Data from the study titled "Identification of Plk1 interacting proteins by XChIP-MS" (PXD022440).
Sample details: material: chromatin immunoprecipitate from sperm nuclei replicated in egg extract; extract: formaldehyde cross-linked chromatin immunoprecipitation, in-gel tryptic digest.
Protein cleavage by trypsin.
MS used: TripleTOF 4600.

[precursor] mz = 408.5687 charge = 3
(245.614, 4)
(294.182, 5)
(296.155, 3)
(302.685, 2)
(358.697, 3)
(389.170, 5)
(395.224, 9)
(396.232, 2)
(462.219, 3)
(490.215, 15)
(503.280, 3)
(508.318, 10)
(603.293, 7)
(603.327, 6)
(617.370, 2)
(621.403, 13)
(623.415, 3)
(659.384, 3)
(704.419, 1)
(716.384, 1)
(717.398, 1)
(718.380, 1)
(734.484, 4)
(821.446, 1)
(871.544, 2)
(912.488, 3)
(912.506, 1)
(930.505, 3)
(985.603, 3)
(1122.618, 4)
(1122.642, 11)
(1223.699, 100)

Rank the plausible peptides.
1. THGGHLLITFK, probability 99%

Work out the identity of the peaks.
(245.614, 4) [b5^2+]
(294.182, 5) [y2]
(296.155, 3) [?]
(302.685, 2) [y5-NH3^2+]
(358.697, 3) [b7^2+]
(389.170, 5) [internal-HGGH]
(395.224, 9) [y3]
(396.232, 2) [?]
(462.219, 3) [a5]
(490.215, 15) [b5]
(503.280, 3) [?]
(508.318, 10) [y4]
(603.293, 7) [b6]
(603.327, 6) [?]
(617.370, 2) [?]
(621.403, 13) [y5]
(623.415, 3) [?]
(659.384, 3) [?]
(704.419, 1) [?]
(716.384, 1) [b7]
(717.398, 1) [?]
(718.380, 1) [?]
(734.484, 4) [y6]
(821.446, 1) [?]
(871.544, 2) [y7]
(912.488, 3) [?]
(912.506, 1) [b9-H2O]
(930.505, 3) [b9]
(985.603, 3) [?]
(1122.618, 4) [?]
(1122.642, 11) [y10]
(1223.699, 100) [parent]

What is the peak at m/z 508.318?
Identity of m/z 508.318: y4 - the last 4 residues (ITFK), charge 1+.